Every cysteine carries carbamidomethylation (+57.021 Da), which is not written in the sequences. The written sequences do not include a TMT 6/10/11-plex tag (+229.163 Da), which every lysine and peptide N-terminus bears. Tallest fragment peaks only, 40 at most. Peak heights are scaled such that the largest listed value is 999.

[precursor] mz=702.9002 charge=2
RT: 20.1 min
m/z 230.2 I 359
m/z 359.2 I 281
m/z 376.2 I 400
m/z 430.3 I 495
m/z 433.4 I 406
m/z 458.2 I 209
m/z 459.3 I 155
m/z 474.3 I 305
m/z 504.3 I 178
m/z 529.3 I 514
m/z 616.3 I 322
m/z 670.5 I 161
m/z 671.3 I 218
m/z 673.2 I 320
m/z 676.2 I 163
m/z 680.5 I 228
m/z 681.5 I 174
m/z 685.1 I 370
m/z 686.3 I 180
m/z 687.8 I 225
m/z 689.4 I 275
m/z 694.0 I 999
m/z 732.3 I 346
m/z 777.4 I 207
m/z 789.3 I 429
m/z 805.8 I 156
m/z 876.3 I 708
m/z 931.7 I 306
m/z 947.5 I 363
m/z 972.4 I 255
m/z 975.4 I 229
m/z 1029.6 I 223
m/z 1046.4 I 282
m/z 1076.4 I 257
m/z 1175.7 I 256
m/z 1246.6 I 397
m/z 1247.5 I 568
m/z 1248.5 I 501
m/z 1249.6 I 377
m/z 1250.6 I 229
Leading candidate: EAVSGPMAGK 0.99
Calculated monoisotopic mass: 1403.7848 Da
Precursor error: +0.7 ppm
Explained intensity: 49%
Cleavages seen: 8 of 9
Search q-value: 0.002
Protein's organism: Homo sapiens
Residues the ladder does not order: P6-M7
What each peak is: 694.0 precursor-H2O^2; 876.3 y7; 529.3 b3; 430.3 b2; 789.3 y6; 433.4 y2; 376.2 y1; 732.3 y5; 616.3 b4; 673.2 b5; 1046.4 y9; 359.2 b1; 972.4 b8; 975.4 y8; 1029.6 b9; 504.3 y3

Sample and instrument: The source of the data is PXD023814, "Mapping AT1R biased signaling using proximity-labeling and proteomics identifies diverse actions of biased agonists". Organism of origin: Homo sapiens. The peptides come from proteins digested with trypsin. Dissociation method: CID. Fragment m/z values are accurate only to about 0.5.